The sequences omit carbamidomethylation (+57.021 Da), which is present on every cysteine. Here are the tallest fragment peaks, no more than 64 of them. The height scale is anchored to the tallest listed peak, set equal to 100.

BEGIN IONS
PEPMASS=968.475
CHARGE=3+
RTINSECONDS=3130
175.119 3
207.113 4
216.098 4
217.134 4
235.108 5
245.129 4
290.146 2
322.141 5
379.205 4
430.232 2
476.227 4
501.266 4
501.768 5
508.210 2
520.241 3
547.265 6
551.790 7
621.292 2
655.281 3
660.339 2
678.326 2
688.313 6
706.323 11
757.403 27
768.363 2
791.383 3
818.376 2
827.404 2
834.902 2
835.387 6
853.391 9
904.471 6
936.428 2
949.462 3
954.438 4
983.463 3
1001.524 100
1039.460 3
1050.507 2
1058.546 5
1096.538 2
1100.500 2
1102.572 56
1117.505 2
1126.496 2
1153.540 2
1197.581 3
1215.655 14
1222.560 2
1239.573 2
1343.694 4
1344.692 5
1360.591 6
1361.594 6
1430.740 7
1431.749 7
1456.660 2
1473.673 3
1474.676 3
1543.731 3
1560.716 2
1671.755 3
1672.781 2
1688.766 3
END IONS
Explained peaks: y1 +R = 175.119; y2 +D = 290.146; y3 +W = 476.227; y4 +A = 547.265; y6 +PI = 757.403; y6++ = 379.205; y7 +F = 904.471; y8 +P = 1001.524; y8++ = 501.266; y9 +T = 1102.572; y9++ = 551.790; y10 +I = 1215.655; y12 +SQ = 1430.740; b2 +AY = 235.108; b3 +S = 322.141; b5 +PT = 520.241; b6 +W = 706.323; b7 +F = 853.391; b8 +T = 954.438; b9 +Y = 1117.505; b11 +NE = 1360.591; b12 +L = 1473.673; b13 +S = 1560.716; b14 +Q = 1688.766; b6-H2O = 688.313; b7-H2O = 835.387; b8-H2O = 936.428; b12-NH3 = 1456.660; a2 = 207.113; a6 = 678.326; SQ internal = 216.098; PF-CO internal = 217.134; PF internal = 245.129; SQIT internal = 430.232; y8++ isotope = 501.768; b11 isotope = 1361.594; y12 isotope = 1431.749; b12 isotope = 1474.676
Likeliest peptide: AYSPTWFTYNELSQITPFPIAWDR (99%)
PTMs: none; Chemical formula: C139H191N31O38; Calculated monoisotopic mass: 2902.3966 Da; Matched intensity: 84%; Backbone bonds with an ion: 19 of 23; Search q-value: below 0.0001; Protein match: Bacterial extracellular solute-binding protein (FEAC_09250, A0A0D8FVB3); Taxon: Ferrimicrobium acidiphilum; Precursor neutral mass: 2902.403 Da; Residues whose order the peaks leave open: A1-Y2, P4-T5, N10-E11, P19-I20

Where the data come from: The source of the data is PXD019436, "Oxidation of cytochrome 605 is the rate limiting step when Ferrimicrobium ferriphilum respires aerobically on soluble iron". The sample under study is from Ferrimicrobium acidiphilum DSM 19497. Conditions of this sample: strain: DSM 19497; material: cells. Enzyme: trypsin. Mass spectrometer: Orbitrap Fusion. Fragmentation method: HCD.